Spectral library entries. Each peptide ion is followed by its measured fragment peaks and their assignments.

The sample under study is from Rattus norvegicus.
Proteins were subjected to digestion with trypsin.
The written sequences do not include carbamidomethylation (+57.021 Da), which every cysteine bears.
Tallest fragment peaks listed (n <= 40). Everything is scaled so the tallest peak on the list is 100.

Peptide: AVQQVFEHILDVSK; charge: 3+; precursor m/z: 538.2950
101.071|24.5 (Imm-Q),
110.071|46.3 (Imm-H),
120.081|36.8 (Imm-F),
129.066|10.9,
129.102|35.6 (y1-H2O),
130.086|16.0 (y1-NH3),
136.076|9.0,
143.118|100.0 (a2),
146.092|7.0,
147.112|30.7 (y1),
167.055|11.0,
169.097|8.9 (int. VS-H2O),
171.113|25.8 (b2),
175.119|10.9,
187.107|7.5 (int. VS),
200.139|9.6,
216.134|8.5 (y2-H2O),
223.155|7.2 (int. HI-CO),
234.144|39.3 (y2),
239.113|18.9,
240.098|26.2,
251.149|7.3 (int. HI),
257.123|9.1 (int. QQ),
282.181|7.2,
299.061|20.0,
301.058|17.7,
333.213|13.0 (y3),
339.166|11.5,
374.903|10.0,
414.177|11.2 (int. FEH),
417.034|8.2,
428.852|7.6,
448.239|9.7 (y4),
479.260|7.0 (int. HILD),
546.777|8.8,
561.323|10.5 (y5),
674.405|9.5 (y6),
752.335|7.8,
793.437|10.0,
811.463|7.9 (y7)
Estimated confidence: very high

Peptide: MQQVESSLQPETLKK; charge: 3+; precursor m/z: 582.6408
101.071|69.6 (Imm-Q),
102.055|26.0 (Imm-E),
104.053|90.6 (Imm-M),
110.071|22.1,
129.066|10.7,
129.102|100.0 (y1-H2O),
130.086|15.9 (y1-NH3),
136.076|26.3,
147.113|15.8 (y1),
149.074|35.0,
173.128|11.9,
183.112|20.6,
199.107|15.7,
200.139|19.7,
201.123|15.2,
204.134|10.2,
227.102|19.7,
240.097|12.6,
242.186|12.6,
243.079|15.6 (b2-NH3),
257.124|11.2,
260.106|33.2 (b2),
275.207|24.9 (y2),
310.139|19.6 (int. PET-H2O),
328.150|42.5 (int. PET),
339.166|13.1,
358.220|14.3 (y6^2),
388.164|28.8 (b3),
441.234|11.8 (int. PETL),
450.835|37.4,
468.845|28.1,
469.154|13.2,
487.233|18.8 (b4),
489.339|19.8 (y4),
569.329|13.8 (int. PETLK),
715.433|84.9 (y6),
820.395|11.8,
826.465|18.3 (y7-NH3),
848.388|18.0,
849.390|21.5
Estimated confidence: very high